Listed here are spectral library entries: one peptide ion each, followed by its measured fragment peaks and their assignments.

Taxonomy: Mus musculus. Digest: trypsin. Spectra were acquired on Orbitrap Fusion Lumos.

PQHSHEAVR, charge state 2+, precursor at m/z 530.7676
101.0716 6 Imm-Q
110.0718 100 Imm-H
112.0874 5 Imm-R-17
115.0871 36
126.1282 14
127.1250 16
128.1351 15
129.1317 14
131.1186 3
133.0438 8
134.1489 11
138.0679 2
144.4947 2
156.0778 3
157.0617 2
158.0938 7 y_1-17
167.8598 2
175.1197 44 y_1
179.0934 3
186.3720 2
197.1046 5 internal-HS-28
198.0874 2
198.1246 13 a_2
199.1820 9
207.0890 5 internal-HS-18
215.1137 2
220.1214 9
221.1049 9
225.0990 22 internal-HS
226.1202 14 b_2
230.1718 2
233.1068 2
239.1142 2 internal-HE-28
248.1157 8
249.0994 13 internal-HE-18
257.1623 6 y_2-17
266.1258 2 internal-QH
267.1116 7 internal-HE
274.1888 4 y_2
276.1120 3
294.1229 3
306.1683 5 y_5^2
314.1380 3
326.1435 3
336.1328 6 internal-SHE-18
337.1319 3
338.1496 5 internal-HEA
344.1478 4
345.2254 20 y_3
348.1327 2
349.6826 5 y_6^2
354.1429 9 internal-SHE
363.1793 4 b_3
381.1527 5
382.1387 3
386.1167 2
409.2095 14 y_7-18^2
418.2164 11 y_7^2
423.2083 3
425.1808 9 internal-SHEA
432.2278 3
437.2169 3 internal-HEAV
464.7278 6
473.2420 10 y_8-18^2
473.7327 10 y_8-17^2
474.2722 19 y_4
487.2390 4
491.1984 6
499.2510 3
513.2532 7
524.2499 7
552.2263 3
562.2419 7
594.3008 7 y_5-17
602.2383 3
611.3310 41 y_5
617.3018 5
661.3032 5
673.2772 4
674.3243 16
680.3472 8 y_6-18
681.3423 4
698.3618 88 y_6
708.3462 6
817.4254 5
818.3947 4 y_7-17
834.3522 13
835.4207 57 y_7
928.4509 2
946.4554 3 y_8-17
963.4813 9 y_8
P(correct): 0.99